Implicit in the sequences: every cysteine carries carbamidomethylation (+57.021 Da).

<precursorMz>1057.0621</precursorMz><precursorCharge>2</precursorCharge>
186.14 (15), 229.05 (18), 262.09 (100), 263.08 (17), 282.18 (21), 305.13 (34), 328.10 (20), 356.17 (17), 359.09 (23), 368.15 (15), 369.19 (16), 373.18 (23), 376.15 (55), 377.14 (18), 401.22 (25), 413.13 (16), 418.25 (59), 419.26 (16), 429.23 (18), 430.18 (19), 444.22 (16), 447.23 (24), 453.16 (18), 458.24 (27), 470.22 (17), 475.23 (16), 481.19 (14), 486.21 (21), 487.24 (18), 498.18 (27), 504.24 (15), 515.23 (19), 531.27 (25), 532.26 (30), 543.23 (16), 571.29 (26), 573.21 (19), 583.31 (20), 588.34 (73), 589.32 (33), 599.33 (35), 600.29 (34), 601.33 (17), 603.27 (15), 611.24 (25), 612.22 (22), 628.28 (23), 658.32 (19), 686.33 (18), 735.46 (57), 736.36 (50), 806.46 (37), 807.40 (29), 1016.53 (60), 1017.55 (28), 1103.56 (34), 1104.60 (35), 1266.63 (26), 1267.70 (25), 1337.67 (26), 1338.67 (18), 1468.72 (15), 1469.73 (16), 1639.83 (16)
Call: FNNVGLMAYSPLAFGILTGK (confidence 99%)
Modifications: none
Calculated mass: 2112.1078 Da
Mass error: +0.9 ppm
Bonds covered: 15 of 19
Protein: Protein tas (Tery_2669, Q111G2)
Species: Trichodesmium erythraeum
Neutral mass: 2112.110 Da
Order not fixed by the main ion series: F1-N2, P11-L12, T18-K20
Ion assignments: 186.14: y2-H2O, 262.09: b2, 305.13: y3, 359.09: b3-NH3, 376.15: b3, 377.14: b3 isotope, 401.22: y4-NH3, 418.25: y4, 419.26: y4 isotope, 447.23: a4, 458.24: b4-NH3, 475.23: b4, 504.24: a5, 515.23: b5-NH3, 531.27: y5, 532.26: b5, 571.29: y6-NH3, 588.34: y6, 589.32: y6 isotope, 628.28: b6-NH3, 735.46: y7, 806.46: y8, 1016.53: y10, 1017.55: y10 isotope, 1103.56: y11, 1266.63: y12, 1267.70: y12 isotope, 1337.67: y13, 1338.67: y13 isotope, 1468.72: y14, 1469.73: y14 isotope

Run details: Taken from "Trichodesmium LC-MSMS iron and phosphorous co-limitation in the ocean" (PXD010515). This sample is of Trichodesmium erythraeum IMS101 origin. Trichodesmium erythraeum IMS101 was grown under replete, iron-limited, phosphorus-limited and Fe/P co-limited conditions. Cell lines had been selected under 380 or 750 ppm CO2 for about 7 years. The study compares label-free proteomes across nutrient and CO2 treatments with three biological replicates each. Protease used: trypsin. The instrument in this experiment was Orbitrap Fusion. MS2 resolution: low (0.5 m/z tolerance).